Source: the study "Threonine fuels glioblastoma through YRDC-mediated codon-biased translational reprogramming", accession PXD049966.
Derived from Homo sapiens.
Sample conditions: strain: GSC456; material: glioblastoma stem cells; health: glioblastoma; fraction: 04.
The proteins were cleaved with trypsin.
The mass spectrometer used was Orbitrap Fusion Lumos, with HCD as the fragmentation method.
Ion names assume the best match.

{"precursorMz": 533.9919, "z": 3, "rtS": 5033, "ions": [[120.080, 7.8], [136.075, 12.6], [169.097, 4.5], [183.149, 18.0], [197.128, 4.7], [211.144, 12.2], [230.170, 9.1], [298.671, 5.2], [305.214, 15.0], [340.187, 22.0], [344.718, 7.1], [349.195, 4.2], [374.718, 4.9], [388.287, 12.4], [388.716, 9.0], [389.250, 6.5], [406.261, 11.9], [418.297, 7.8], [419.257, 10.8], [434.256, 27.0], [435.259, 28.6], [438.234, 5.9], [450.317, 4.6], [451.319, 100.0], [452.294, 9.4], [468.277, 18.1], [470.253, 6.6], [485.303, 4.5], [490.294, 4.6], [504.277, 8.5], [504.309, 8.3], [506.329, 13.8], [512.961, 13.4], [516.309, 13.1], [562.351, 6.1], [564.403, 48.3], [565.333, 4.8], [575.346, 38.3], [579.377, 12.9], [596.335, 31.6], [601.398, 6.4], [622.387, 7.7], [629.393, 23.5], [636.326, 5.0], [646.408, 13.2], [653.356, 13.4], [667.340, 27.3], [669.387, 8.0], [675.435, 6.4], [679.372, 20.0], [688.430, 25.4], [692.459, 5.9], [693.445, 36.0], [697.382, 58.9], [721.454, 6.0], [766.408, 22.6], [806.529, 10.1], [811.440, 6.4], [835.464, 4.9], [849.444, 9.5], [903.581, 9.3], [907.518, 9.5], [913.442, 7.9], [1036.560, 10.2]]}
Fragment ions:
ion	m/z
immonium Y	136.075
internal-PL-CO	183.149
internal-PL	211.144
intact tag	305.214
internal-PLE	340.187
y1	451.319
y5^2	452.294
b1	468.277
y2	564.403
b2	596.335
a3	669.387
y3-H2O	675.435
b3-H2O	679.372
y3	693.445
b3	697.382
y4	806.529
y5	903.581
b5	907.518
b6	1036.560
Peptide: [TMTpro]-YQTPLELK[TMTpro] (confidence 99%)
Theoretical neutral mass: 1598.9529 Da
Explained intensity: 48%
Cleavages seen: 7 of 7
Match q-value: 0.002
Organism: Homo sapiens
Precursor neutral mass: 1598.954 Da
Peptide ends: one end was not made by the enzyme
Residues whose order the peaks leave open: none